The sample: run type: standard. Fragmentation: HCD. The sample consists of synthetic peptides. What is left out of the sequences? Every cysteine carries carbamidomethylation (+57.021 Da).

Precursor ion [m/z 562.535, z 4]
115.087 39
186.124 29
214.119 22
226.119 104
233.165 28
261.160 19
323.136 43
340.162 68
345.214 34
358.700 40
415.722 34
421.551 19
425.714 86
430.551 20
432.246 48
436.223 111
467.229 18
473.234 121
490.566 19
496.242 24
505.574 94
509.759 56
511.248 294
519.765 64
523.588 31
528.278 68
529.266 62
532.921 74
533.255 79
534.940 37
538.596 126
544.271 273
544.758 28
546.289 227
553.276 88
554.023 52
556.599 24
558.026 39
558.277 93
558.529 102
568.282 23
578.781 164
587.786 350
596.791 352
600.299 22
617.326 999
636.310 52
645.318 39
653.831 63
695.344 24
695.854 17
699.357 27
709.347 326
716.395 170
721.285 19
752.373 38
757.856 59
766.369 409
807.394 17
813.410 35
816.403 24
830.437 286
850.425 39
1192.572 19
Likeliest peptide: FILHHSDPASSPQNVANSPTK (99%)
Molecular formula: C98H151N29O32; Intensity explained: 81%
Matched peaks: 345.214 -> y(3) | 432.246 -> y(4) | 546.289 -> y(5) | 617.326 -> y(6) | 716.395 -> y(7) | 358.700 -> y(7)(2+) | 830.437 -> y(8) | 415.722 -> y(8)(2+) | 528.278 -> y(10)(2+) | 699.357 -> y(14)(2+) | 261.160 -> b(2) | 850.425 -> b(7) | 425.714 -> b(7)(2+) | 509.759 -> b(9)(2+) | 553.276 -> b(10)(2+) | 1192.572 -> b(11) | 596.791 -> b(11)(2+) | 645.318 -> b(12)(2+) | 430.551 -> b(12)(3+) | 709.347 -> b(13)(2+) | 473.234 -> b(13)(3+) | 766.369 -> b(14)(2+) | 511.248 -> b(14)(3+) | 544.271 -> b(15)(3+) | 529.266 -> y(5)-17 | 600.299 -> y(6)-17 | 813.410 -> y(8)-17 | 519.765 -> y(10)-17(2+) | 587.786 -> b(11)-18(2+) | 636.310 -> b(12)-18(2+) | 757.856 -> b(14)-17(2+) | 807.394 -> b(15)-17(2+) | 233.165 -> a(2) | 558.277 -> precursor-17(4+) | 186.124 -> internal NV-28 | 214.119 -> internal NV | 226.119 -> internal PQ | 340.162 -> internal PQN | 558.529 -> precursor-17(4+) isotope